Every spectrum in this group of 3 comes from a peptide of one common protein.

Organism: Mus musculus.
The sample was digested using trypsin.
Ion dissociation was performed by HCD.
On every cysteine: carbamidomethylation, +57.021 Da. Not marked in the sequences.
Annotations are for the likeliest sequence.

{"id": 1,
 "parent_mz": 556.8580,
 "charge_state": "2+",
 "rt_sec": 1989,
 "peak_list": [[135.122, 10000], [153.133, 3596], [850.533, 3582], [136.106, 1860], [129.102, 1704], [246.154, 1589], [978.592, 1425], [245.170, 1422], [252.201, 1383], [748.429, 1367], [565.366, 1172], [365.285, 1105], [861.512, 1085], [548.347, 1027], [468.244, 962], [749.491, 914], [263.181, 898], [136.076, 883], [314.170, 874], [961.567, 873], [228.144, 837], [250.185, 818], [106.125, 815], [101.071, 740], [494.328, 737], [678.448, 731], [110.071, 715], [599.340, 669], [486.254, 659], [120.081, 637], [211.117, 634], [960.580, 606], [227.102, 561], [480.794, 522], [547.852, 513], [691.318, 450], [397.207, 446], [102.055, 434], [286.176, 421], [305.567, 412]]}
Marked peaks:
135.12  y1-H2O
153.13  y1
850.53  y8
136.11  y1-NH3
246.15  b2-NH3
978.59  y9
245.17  b2-H2O
252.20  y2
748.43  b7
565.37  y5
365.29  y3
861.51  b8
548.35  b5
749.49  y7
263.18  b2
314.17  LAE internal
961.57  y9-NH3
101.07  immonium Q
494.33  y4
678.45  y6
960.58  b9
480.79  b9++
547.85  precursor-H2O++
102.06  immonium E
286.18  TAL internal
Possible identities:
* K(+6.02)QTALAELVK(+6.02), probability 99%

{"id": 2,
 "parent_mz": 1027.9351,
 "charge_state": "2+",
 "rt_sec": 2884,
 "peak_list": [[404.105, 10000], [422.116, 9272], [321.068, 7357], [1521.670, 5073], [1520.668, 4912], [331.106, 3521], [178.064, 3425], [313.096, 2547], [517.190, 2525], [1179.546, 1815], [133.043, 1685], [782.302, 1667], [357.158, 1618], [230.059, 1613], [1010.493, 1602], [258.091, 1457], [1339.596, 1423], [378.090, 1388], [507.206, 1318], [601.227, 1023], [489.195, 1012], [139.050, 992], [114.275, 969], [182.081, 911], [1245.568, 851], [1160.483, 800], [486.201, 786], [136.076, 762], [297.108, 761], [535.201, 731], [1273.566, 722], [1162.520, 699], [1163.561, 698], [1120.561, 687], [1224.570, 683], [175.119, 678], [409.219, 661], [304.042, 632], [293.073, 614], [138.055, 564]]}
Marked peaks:
404.11  b3-H2O
422.12  b3
321.07  b2
1521.67  y12 isotope
1520.67  y12
517.19  b4-H2O
1179.55  y9
133.04  a1
782.30  y6
357.16  PCV internal
258.09  PC internal
507.21  y4-H2O
601.23  PCVED internal
182.08  y1
1245.57  a10
1160.48  b9
486.20  PCVE internal
136.08  immonium Y
297.11  y2
535.20  b4
1273.57  b10
1162.52  y9-NH3
293.07  a2
Possible identities:
* CCTLPEDQRLPCVEDY, probability 99%

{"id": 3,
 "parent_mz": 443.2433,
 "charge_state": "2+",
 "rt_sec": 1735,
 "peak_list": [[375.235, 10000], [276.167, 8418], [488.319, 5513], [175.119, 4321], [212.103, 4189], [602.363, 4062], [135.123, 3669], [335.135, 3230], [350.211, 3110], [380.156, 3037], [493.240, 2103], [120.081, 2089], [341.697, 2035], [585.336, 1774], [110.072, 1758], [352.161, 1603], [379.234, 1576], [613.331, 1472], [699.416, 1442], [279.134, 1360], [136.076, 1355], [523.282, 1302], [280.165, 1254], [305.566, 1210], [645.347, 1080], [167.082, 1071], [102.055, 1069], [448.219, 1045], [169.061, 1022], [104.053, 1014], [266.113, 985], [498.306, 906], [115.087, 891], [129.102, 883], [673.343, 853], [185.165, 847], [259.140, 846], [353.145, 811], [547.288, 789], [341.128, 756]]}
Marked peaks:
375.24  y3
276.17  y2
488.32  y4
175.12  y1
212.10  PN internal
602.36  y5
350.21  y6++
380.16  b4-H2O
493.24  b5-H2O
341.70  y6-NH3++
585.34  y5-NH3
699.42  y6
102.06  a1
169.06  b2-H2O
266.11  b3-H2O
259.14  y2-NH3
Possible identities:
* EGPNLVTR, probability 99%

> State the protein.
Albumin (Alb, P07724).

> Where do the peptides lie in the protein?
CCTLPEDQRLPCVEDY (461-476), KQTALAELVK (549-558), EGPNLVTR (595-602).

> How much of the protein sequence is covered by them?
The coverage comes to 34 of 608 residues, or 6%.